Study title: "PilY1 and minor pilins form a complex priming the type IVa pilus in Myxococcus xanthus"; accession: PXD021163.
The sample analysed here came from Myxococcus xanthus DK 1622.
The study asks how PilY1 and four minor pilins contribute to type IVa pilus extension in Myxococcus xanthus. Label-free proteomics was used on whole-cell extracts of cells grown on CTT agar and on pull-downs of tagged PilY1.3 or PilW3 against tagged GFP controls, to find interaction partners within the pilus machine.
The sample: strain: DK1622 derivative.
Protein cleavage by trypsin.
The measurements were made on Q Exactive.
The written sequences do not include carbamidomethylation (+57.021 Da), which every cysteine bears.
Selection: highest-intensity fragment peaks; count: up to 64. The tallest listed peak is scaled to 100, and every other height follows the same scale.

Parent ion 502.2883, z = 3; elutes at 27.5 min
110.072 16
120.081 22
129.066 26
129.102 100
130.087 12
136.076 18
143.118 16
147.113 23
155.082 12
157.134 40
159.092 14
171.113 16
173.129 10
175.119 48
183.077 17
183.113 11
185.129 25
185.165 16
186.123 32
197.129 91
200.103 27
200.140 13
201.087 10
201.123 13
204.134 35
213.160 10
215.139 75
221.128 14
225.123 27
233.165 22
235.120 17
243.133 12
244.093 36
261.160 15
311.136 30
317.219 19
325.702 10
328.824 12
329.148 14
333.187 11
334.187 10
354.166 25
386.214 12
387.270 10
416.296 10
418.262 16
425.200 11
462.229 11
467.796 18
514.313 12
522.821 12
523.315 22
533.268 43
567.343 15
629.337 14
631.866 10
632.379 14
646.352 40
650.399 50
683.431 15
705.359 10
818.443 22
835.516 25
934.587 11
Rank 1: EIEAQVGKPHVLGK
Estimated probability: 99%
Chemical formula: C67H113N19O20; Source protein: Glutathione S-transferase domain protein (MXAN_5471, Q1D159); Organism: Myxococcus xanthus; Measured neutral mass: 1503.843 Da; Residues the ladder does not order: E1-I2, A4-Q5, G7-K8, P9-V11
Fragment ions: 110.072 immonium H, 129.102 y1-H2O, 130.087 y1-NH3, 147.113 y1, 186.123 y2-H2O, 204.134 y2, 215.139 a2, 225.123 b2-H2O, 243.133 b2, 311.136 EAQ-H2O internal, 317.219 y3, 325.702 y6++, 329.148 EAQ internal, 334.187 PHV internal, 354.166 b3-H2O, 418.262 y8++, 425.200 b4-H2O, 467.796 y9++, 523.315 y10-NH3++, 567.343 y11++, 631.866 y12++, 650.399 y6, 835.516 y8, 934.587 y9